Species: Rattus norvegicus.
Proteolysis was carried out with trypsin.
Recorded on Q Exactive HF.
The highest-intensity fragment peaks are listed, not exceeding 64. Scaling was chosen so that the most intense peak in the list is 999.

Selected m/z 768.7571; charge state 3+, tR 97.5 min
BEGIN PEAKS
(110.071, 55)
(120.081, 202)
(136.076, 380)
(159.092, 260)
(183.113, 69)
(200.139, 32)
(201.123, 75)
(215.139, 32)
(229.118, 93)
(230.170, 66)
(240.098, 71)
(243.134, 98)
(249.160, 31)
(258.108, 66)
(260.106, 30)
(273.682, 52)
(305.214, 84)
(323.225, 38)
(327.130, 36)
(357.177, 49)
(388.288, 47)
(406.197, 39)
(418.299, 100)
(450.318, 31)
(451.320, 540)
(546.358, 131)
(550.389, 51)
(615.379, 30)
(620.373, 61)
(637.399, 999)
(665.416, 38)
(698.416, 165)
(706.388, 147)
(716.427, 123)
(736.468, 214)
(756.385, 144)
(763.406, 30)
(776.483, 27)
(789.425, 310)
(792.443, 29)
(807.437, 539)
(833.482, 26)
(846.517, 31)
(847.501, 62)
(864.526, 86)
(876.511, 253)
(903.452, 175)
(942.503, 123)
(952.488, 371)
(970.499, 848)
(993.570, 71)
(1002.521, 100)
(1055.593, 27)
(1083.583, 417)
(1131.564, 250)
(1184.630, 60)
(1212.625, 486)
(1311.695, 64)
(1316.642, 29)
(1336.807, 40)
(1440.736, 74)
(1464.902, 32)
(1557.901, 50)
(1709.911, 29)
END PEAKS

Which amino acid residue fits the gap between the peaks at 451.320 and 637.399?
A difference of 186.079 is observed; it matches tryptophan (W), residue mass 186.079.

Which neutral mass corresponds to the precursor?
The value is 2303.249 Da, the product of (m/z − 1.00728) and 3.

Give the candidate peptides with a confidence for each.
(+304.21)-LQC(+57.02)TYIEVEQVWK(+304.21) [almost certain, 99%]

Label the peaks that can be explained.
y1 451.320
y2 637.399
y3 736.468
y4 864.526
y5 993.570
b1 418.299
b2 546.358
b3 706.388
b4 807.437
b5 970.499
b6 1083.583
b7 1212.625
b8 1311.695
b9 1440.736
y2-17 620.373
y4-18 846.517
y4-17 847.501
b4-18 789.425
b5-18 952.488
a5 942.503
a6 1055.593
a7 1184.630
int(EV-28) 201.123
int(IE-28) 215.139
int(EV) 229.118
int(EQ-18) 240.098
int(IE) 243.134
int(EQ) 258.108
int(VEQ) 357.177
int(YIE) 406.197
imm Y 136.076
imm W 159.092
tag ion 305.214

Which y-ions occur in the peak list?
y1, y2, y3, y4 and y5.

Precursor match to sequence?
The calculated m/z equals 768.7566; accordingly, the error equals +0.6 ppm.